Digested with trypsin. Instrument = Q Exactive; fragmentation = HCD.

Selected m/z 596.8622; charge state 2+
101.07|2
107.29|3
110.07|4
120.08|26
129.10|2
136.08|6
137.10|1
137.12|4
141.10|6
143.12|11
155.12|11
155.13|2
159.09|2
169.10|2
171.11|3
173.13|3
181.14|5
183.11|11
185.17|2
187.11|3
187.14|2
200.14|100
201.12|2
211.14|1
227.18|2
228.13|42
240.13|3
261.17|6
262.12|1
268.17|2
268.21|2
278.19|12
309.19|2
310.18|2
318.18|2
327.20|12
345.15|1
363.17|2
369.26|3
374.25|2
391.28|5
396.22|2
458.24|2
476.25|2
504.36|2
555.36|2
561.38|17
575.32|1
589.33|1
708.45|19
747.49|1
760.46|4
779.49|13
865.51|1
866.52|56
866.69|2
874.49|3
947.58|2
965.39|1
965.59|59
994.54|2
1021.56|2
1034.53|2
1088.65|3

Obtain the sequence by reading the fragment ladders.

The precursor m/z of 596.8622 at charge 2+ translates to a neutral mass of 1191.710 Da.

y series, reading in from the C-terminus, initial value water plus a proton (19.018):
y1 181.14: +162.12 = R(+6.02)
y2 278.19: +97.05 = P
y3 391.28: +113.09 = L/I
y4 504.36: +113.08 = L/I
y5 561.38: +57.02 = G
y6 708.45: +147.07 = F
y7 779.49: +71.04 = A
y8 866.52: +87.03 = S
y9 965.59: +99.07 = V
MH+ exceeds the last y ion by 227.13, corresponding to a gap that could be A + R, or L/I + N, or Q + V

Starting from a proton (1.007), the b series reads from the N-terminus:
b2 228.13: +227.12 = a gap that could be A + R, or L/I + N, or Q + V
b3 327.20: +99.07 = V

Combined: [227.12 Da]VSAFGLLPR(+6). These steps give only the mass of each gap. L is written for L/I.

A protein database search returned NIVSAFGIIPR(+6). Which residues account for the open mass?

- NI: calculated 227.127, observed 227.12
Calculated mass 1191.707 Da; observed 1191.710 Da.

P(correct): 99%
Identified fragments:
* 120.08 = immonium F
* 143.12 = int(GI-CO)
* 169.10 = int(VS-H2O)
* 171.11 = int(GI)
* 181.14 = y1
* 187.11 = int(VS)
* 200.14 = a2
* 211.14 = int(IP)
* 227.18 = int(II)
* 228.13 = b2
* 261.17 = y2-NH3
* 278.19 = y2
* 309.19 = b3-H2O
* 310.18 = b3-NH3
* 318.18 = int(FGI)
* 327.20 = b3
* 363.17 = int(SAFG)
* 374.25 = y3-NH3
* 391.28 = y3
* 396.22 = b4-H2O
* 504.36 = y4
* 561.38 = y5
* 708.45 = y6
* 779.49 = y7
* 866.52 = y8
* 947.58 = y9-H2O
* 965.59 = y9